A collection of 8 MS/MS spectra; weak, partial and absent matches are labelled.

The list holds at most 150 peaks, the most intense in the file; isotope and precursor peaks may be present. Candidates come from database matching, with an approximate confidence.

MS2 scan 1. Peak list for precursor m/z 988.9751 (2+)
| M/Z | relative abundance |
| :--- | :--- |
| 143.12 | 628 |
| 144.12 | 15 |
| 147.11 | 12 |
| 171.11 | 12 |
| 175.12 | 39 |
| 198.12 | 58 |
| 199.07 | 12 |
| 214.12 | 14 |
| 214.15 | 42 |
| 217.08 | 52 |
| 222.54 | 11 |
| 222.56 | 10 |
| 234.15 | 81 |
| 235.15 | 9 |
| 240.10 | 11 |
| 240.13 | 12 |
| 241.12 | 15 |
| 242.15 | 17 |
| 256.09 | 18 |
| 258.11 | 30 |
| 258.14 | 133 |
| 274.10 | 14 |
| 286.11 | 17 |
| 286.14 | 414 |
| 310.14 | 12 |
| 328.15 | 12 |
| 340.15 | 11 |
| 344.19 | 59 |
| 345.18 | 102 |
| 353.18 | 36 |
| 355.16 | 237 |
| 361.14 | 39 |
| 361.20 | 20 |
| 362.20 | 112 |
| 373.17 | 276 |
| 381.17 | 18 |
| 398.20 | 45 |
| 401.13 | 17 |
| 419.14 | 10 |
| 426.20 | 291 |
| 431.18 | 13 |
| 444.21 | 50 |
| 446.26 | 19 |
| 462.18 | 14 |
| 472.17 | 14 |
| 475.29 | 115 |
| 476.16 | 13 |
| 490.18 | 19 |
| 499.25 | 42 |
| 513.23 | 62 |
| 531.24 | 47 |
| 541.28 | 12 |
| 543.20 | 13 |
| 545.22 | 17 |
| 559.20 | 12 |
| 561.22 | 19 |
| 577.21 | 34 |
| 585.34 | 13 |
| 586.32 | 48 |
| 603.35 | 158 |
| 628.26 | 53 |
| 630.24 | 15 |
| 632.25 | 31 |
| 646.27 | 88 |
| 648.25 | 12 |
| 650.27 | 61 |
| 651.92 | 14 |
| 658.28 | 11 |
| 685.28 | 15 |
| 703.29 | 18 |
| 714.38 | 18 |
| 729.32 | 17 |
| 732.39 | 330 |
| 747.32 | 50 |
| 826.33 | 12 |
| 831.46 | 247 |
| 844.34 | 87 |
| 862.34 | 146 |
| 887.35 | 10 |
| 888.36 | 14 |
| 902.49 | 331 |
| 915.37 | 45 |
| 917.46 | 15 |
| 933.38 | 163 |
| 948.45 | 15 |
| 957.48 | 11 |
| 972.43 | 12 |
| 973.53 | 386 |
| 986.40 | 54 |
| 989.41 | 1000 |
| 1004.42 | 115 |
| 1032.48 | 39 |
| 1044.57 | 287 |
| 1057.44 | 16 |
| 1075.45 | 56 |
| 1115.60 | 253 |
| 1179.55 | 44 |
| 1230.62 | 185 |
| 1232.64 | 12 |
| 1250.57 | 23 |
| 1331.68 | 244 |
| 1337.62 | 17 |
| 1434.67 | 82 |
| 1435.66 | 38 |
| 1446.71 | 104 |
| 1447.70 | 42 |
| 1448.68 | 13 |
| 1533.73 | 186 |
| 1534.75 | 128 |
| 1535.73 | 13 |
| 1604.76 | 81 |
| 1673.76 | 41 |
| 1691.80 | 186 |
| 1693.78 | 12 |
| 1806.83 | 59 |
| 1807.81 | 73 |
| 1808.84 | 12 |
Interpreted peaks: y1 +K (147.11), y2 +S (234.15), y3 +Q (362.20), y4 +L (475.29), y5 +Q (603.35), y6 +E (732.39), y7 +V (831.46), y8 +A (902.49), y9 +A (973.53), y10 +A (1044.57), y11 +A (1115.60), y12 +D (1230.62), y13 +T (1331.68), y14 +D (1446.71), y15 +S (1533.73), y16 +A (1604.76), y17 +S (1691.80), y18 +D (1806.83), b1 +(cam)-I (171.11), b2 +D (286.14), b3 +S (373.17), b4 +A (444.21), b5 +S (531.24), b6 +D (646.27), b7 +T (747.32), b8 +D (862.34), b9 +A (933.38), b10 +A (1004.42), b11 +A (1075.45), y3-H2O (344.19), y5-H2O (585.34), y5-NH3 (586.32), y6-H2O (714.38), b3-H2O (355.16), b4-H2O (426.20), b5-H2O (513.23), b6-H2O (628.26), b7-H2O (729.32), b8-H2O (844.34), b9-H2O (915.37), b10-H2O (986.40), b11-H2O (1057.44), a1 (143.12), a2 (258.14), a3 (345.18), int. DT-H2O (199.07), int. AAA (214.12), int. QL-CO (214.15), int. DT (217.08), int. QL (242.15), int. DSA-H2O (256.09), int. DSA (274.10), int. DSAS (361.14), int. SDTD (419.14), int. EQLQ (499.25), a1 iso1 (144.12), y2 iso1 (235.15)
Match: (cam)-IDSASDTDAAAAVEQLQSK
Probability correct: 85%
Other contenders: nothing close
Molecular formula: C80H133N23O35
Explained intensity: 74%
Species: Verticillium dahliae

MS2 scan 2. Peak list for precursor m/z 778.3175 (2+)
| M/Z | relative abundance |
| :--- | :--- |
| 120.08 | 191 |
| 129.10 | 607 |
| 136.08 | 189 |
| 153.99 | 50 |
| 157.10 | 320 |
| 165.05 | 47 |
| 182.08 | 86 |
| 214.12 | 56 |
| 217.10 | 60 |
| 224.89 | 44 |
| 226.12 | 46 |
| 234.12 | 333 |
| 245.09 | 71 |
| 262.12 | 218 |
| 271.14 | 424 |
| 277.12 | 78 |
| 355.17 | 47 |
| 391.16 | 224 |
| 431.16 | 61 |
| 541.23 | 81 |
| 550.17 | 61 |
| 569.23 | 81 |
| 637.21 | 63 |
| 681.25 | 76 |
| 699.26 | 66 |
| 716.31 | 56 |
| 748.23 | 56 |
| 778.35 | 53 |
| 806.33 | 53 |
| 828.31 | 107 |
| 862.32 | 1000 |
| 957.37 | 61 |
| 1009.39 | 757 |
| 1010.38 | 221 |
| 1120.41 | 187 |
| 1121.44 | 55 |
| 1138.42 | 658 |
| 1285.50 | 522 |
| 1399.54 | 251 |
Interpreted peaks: y1 +Y (182.08), y5 (550.17), y6 +S (637.21), y8 +PQ (862.32), y9 +F (1009.39), y10 +E (1138.42), y11 +F (1285.50), y12 +N (1399.54), b2 +GV (157.10), b3 +N (271.14), y7-NH3 (748.23), y10-H2O (1120.41), a2 (129.10), int. VN (214.12), int. PQ (226.12), int. NF-CO (234.12), int. NF (262.12), int. FE (277.12), int. NFE (391.16), imm(F) (120.08), imm(Y) (136.08)
Match: GVNFEFPQSGSSDY with a sodium ion in place of a proton (+21.982 Da) (unlocalised)
Probability correct: 90%
Other contenders: nothing close
Species: Verticillium dahliae

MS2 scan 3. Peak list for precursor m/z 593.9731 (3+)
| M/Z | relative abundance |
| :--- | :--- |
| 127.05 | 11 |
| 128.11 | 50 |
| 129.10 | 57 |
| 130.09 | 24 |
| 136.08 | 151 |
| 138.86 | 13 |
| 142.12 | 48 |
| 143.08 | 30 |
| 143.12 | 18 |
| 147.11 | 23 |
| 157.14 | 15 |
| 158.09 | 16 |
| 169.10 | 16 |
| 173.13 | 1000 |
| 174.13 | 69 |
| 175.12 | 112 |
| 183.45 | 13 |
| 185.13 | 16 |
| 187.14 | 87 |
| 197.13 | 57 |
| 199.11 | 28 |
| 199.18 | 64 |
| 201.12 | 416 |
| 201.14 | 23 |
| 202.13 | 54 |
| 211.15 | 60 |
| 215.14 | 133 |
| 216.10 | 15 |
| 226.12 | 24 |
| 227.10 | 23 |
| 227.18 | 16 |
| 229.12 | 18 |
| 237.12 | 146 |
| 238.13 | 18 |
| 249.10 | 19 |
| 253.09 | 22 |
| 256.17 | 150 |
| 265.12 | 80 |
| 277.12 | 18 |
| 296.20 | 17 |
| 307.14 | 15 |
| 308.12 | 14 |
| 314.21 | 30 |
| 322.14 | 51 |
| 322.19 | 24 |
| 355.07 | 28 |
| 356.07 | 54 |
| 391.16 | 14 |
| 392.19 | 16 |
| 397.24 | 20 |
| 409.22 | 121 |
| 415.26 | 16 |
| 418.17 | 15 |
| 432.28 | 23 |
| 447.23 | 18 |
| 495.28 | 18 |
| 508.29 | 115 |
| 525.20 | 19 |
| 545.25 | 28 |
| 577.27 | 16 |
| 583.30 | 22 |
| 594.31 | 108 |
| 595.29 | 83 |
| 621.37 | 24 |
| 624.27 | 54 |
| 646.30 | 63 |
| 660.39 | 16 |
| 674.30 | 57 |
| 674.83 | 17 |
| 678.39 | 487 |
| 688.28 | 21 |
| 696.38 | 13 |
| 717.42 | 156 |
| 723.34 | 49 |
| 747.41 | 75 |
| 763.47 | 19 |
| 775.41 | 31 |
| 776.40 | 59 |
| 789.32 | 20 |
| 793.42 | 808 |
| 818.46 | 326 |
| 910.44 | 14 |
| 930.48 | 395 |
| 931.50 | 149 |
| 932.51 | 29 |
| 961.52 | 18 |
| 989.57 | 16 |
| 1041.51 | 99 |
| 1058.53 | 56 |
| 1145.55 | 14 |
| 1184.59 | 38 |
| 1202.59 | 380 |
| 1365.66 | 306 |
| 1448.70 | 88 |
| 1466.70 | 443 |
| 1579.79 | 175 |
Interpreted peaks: y1 +R (175.12), y2 +F (322.19), y3 +S (409.22), y4 +V (508.29), y5 +I (621.37), y6 +G (678.39), y7 +N(deam) (793.42), y8 +H (930.48), y9 +Q (1058.53), y11 +GS (1202.59), y12 +Y (1365.66), y13 +T (1466.70), y14 +I (1579.79), b2 +SL (201.12), b3 +I (314.21), b4 +T (415.26), y1-NH3 (158.09), y3-NH3 (392.19), y6-H2O (660.39), y7-H2O (775.41), y7-NH3 (776.40), y9-NH3 (1041.51), y11-H2O (1184.59), y13-H2O (1448.70), b3-H2O (296.20), b4-H2O (397.24), a2 (173.13), int. IT-CO (187.14), int. IT-H2O (197.13), int. LI-CO (199.18), int. IT (215.14), int. SQ (216.10), int. LI (227.18), int. TY-CO (237.12), int. HN(deam) (253.09), int. TY (265.12), int. YGS (308.12), int. TYG (322.14), imm(Y) (136.08), a2 iso1 (174.13), b2 iso1 (202.13), int. TY-CO iso1 (238.13)
Match: SLITYGSQHN(deam)GIVSFR
Probability correct: 99%
Other contenders: nothing close
Molecular formula: C79H122N22O25
Explained intensity: 73%

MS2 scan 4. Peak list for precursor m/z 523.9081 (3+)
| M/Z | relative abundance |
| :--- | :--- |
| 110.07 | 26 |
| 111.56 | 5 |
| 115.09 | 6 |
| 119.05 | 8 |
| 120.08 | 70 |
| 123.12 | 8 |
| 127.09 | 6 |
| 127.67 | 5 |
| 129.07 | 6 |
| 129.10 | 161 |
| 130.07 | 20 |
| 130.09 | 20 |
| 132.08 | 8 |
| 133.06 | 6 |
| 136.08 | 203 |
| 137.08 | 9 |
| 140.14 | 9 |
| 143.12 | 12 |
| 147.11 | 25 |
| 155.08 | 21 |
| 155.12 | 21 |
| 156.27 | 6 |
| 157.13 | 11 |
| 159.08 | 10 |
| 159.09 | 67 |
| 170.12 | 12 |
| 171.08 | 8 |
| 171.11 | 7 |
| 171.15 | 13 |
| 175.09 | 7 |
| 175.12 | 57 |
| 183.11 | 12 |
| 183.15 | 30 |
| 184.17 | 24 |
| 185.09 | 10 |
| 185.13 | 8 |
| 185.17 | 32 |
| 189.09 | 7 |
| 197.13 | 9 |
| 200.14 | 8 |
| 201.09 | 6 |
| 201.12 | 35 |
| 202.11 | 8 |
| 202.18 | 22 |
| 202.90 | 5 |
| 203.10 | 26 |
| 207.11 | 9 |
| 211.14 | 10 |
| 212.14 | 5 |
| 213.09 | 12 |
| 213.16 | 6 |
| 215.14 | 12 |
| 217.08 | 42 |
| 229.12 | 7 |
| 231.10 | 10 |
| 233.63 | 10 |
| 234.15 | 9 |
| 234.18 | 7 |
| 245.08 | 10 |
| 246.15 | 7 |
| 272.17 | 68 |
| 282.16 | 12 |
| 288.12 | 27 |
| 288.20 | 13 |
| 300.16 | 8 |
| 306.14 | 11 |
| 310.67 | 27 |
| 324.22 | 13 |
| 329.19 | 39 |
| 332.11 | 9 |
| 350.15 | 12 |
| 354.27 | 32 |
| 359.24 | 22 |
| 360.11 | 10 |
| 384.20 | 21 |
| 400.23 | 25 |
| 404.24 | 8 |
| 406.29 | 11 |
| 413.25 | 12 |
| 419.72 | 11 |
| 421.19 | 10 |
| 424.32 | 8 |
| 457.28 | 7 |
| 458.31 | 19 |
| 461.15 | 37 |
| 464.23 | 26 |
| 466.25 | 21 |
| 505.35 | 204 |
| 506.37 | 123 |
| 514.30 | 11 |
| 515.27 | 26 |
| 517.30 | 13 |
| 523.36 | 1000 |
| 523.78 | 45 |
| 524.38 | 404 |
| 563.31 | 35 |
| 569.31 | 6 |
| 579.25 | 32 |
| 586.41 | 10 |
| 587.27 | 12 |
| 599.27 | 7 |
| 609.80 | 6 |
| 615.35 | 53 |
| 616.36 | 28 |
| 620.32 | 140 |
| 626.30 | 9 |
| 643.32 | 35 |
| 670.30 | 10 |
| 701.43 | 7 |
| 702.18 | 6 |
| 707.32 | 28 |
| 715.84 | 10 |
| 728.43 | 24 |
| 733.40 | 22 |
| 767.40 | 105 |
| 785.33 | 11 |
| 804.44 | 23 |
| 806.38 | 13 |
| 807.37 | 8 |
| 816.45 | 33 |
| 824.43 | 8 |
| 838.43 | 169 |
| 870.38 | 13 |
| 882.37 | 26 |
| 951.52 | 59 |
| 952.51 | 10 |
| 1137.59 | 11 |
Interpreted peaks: y1 +K (147.11), y2 +S (234.15), y5 +YDS (599.27), y6 +A (670.30), y7 +D (785.33), y8 +P (882.37), b2 +TD (217.08), b3 +D (332.11), b4 +E (461.15), y1-H2O (129.10), y1-NH3 (130.09), a2 (189.09), imm(Y) (136.08), imm(Y) iso1 (137.08)
Match: TDDEIIPDAYDSSK with an M+1 precursor
Probability correct: 75%
Other contenders: TDAVEALYQDM(ox)AAR 10%
The evidence is split between these peptides.

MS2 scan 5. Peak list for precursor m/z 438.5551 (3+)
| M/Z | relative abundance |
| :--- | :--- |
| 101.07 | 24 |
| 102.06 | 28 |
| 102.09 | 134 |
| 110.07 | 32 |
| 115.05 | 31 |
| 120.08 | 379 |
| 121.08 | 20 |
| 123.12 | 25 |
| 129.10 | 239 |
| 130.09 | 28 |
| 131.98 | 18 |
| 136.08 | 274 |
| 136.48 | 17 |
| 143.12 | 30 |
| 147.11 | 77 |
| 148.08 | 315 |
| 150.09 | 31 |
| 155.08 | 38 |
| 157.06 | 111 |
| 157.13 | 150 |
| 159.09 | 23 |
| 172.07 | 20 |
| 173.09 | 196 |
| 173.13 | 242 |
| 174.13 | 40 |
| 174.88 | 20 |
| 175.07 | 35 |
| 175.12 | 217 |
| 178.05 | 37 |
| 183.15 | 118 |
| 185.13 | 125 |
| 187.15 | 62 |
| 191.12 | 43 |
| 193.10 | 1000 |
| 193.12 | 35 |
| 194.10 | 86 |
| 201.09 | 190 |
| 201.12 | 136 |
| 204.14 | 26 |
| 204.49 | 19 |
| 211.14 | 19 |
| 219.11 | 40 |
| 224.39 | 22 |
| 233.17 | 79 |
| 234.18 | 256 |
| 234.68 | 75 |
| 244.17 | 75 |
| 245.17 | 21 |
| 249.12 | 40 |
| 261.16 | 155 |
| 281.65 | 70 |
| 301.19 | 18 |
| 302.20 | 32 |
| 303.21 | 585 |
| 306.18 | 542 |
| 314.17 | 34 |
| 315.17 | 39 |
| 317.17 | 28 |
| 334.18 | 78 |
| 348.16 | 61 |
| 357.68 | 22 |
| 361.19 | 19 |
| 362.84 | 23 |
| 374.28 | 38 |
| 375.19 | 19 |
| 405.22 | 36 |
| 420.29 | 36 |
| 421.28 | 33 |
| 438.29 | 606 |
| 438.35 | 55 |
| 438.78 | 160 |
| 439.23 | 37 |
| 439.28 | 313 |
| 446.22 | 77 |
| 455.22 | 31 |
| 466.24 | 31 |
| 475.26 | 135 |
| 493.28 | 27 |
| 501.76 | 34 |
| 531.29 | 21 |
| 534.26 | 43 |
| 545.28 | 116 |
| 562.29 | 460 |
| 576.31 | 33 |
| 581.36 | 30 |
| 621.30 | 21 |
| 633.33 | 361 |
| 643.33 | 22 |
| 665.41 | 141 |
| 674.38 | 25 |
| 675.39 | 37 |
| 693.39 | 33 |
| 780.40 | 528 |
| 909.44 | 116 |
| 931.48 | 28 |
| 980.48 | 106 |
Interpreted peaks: y1 +R (175.12), y2 +K (303.21), y4 +GD (475.26), y5 +S (562.29), y5(2+) (281.65), y6 +A (633.33), y6(2+) (317.17), y7 +F (780.40), y8 +E (909.44), y8(2+) (455.22), y9 +A (980.48), b2 +(cam)-YL (334.18), b3 +A (405.22), b4 +E (534.26), y8-H2O(2+) (446.22), a1 (193.10), a2 (306.18), int. LA-CO (157.13), int. AE-CO (173.09), int. LA (185.13), int. FA-CO (191.12), int. AE (201.09), int. FA (219.11), int. LAE (314.17), int. AEF (348.16), imm(E) (102.06), imm(F) (120.08), imm(Y) (136.08), imm(F) iso1 (121.08), a1 iso1 (194.10)
Match: (cam)-YLAEFASGDKR
Probability correct: 70%
Other contenders: nothing close

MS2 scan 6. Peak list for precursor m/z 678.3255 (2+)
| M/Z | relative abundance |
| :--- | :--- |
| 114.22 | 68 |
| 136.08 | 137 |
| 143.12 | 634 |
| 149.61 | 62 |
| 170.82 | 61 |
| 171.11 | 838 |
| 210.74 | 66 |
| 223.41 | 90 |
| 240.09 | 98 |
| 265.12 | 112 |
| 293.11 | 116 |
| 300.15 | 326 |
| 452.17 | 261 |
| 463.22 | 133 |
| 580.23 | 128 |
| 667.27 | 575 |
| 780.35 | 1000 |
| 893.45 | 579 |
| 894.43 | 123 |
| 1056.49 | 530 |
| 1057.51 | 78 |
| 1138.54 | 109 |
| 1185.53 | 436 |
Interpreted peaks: y4 (452.17), y5 +Q (580.23), y6 +S (667.27), y7 +L (780.35), y9 +YI (1056.49), y10 +E (1185.53), b2 +AV (171.11), b3 +E (300.15), b4 +Y (463.22), b10 (1138.54), a2 (143.12), int. EY-CO (265.12), int. EY (293.11), imm(Y) (136.08)
Match: AVEYILSQPDAQ plus a sodium ion in place of a proton (+21.982 Da), site not determined
Probability correct: 90%
Other contenders: nothing close
Species: Verticillium dahliae

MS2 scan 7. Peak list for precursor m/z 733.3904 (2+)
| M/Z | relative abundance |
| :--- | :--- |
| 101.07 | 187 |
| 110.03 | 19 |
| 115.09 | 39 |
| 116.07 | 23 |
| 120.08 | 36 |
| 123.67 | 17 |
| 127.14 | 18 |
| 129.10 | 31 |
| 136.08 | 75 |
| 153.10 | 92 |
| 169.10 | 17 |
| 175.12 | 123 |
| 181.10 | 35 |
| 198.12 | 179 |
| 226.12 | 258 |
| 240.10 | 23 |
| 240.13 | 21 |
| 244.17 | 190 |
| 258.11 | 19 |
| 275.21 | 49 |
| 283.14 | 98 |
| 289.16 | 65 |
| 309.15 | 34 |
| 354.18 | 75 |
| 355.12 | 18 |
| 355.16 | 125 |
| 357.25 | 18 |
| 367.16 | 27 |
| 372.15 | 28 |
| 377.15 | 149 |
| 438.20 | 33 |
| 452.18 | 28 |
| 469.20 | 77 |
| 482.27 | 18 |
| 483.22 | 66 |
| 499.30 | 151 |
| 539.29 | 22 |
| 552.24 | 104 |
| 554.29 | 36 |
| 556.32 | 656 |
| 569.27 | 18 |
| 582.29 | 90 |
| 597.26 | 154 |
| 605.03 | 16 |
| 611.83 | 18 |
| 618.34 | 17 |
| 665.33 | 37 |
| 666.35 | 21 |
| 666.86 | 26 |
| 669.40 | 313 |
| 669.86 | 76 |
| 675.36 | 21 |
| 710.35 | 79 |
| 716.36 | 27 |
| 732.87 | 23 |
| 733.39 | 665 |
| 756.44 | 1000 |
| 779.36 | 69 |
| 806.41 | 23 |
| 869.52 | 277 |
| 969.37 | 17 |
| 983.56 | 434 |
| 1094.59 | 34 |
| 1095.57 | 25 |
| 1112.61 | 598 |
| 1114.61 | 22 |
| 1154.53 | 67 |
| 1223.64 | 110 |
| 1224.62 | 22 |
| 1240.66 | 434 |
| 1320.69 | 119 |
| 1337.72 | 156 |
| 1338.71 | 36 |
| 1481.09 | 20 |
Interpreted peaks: y1 +R (175.12), y4 +PQV (499.30), y5 +G (556.32), y6 +L (669.40), y7 +S (756.44), y8 +I (869.52), y9 +N (983.56), y10 +E (1112.61), y11 +Q (1240.66), y12 +P (1337.72), b2 +(cam)-AP (226.12), b3 +Q (354.18), b4 +E (483.22), b5 +N (597.26), b6 +I (710.35), y4-NH3 (482.27), y5-NH3 (539.29), y10-H2O (1094.59), y10-NH3 (1095.57), y11-NH3 (1223.64), y11-H2O(2+) (611.83), y12-NH3 (1320.69), b7-H2O (779.36), a1 (101.07), a2 (198.12), int. QE-H2O (240.10), int. QE (258.11), int. PQE (355.16), int. QEN (372.15), int. PQEN (469.20), int. PQENI (582.29)
Match: (cam)-APQENISLGPQVR
Probability correct: 90%
Other contenders: nothing close
Molecular formula: C62H104N20O21
Explained intensity: 71%
Species: Verticillium dahliae

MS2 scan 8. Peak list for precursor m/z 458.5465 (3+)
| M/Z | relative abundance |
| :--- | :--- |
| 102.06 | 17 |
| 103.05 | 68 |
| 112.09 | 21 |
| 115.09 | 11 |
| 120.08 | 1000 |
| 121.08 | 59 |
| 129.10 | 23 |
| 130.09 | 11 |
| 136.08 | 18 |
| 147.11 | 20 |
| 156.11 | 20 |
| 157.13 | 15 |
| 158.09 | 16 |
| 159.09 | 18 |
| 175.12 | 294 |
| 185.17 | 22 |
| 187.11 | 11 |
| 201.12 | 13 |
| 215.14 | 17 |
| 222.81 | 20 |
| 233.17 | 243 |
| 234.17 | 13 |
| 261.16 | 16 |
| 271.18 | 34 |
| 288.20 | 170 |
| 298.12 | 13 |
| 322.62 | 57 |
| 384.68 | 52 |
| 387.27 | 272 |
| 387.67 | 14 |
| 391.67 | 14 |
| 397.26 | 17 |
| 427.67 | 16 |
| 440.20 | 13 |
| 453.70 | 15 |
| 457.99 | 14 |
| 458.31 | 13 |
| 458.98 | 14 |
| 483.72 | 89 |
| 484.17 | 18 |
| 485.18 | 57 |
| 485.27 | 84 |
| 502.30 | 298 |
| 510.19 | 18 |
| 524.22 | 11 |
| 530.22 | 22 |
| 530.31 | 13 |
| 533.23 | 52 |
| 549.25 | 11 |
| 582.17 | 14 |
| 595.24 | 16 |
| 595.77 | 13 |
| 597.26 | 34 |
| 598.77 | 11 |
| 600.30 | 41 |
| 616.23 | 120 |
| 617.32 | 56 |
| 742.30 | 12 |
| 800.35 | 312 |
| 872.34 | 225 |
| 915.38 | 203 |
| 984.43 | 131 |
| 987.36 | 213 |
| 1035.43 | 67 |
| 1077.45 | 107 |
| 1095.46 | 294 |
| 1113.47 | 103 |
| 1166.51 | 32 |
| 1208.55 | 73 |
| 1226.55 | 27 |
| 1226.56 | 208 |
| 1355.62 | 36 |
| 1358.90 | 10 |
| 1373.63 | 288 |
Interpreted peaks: y1 +R (175.12), y2 +I (288.20), y3 +V (387.27), y4 +D (502.30), y5 +D (617.32), y8 +SE(ca)I (984.43), y9 +E (1113.47), y10 +I (1226.56), b2 +FI (261.16), b7 (872.34), b8 +D (987.36), y1-NH3 (158.09), y2-NH3 (271.18), y4-NH3 (485.27), y5-NH3 (600.30), y7-H2O(2+) (440.20), y8-H2O(2+) (483.72), y9-H2O (1095.46), y10-H2O (1208.55), a2 (233.17), parent (1373.63), imm(E) (102.06), imm(R-NH3) (112.09), imm(F) (120.08), imm(F) iso1 (121.08), a2 iso1 (234.17)
Match: FIESEIDDVIR with a calcium ion in place of two protons (+37.947 Da); the site is not settled
Probability correct: 90%
Other contenders: nothing close
Species: Verticillium dahliae

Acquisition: The sample derives from Verticillium dahliae JR2. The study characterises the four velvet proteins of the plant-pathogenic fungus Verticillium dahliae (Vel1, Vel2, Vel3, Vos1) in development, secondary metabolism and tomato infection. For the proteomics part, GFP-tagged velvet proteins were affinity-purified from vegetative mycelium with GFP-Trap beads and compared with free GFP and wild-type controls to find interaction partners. The proteins had been digested by trypsin. MS instrument: Q Exactive HF. Where isotope peaks gave a fragment's charge, it was converted to its singly charged m/z.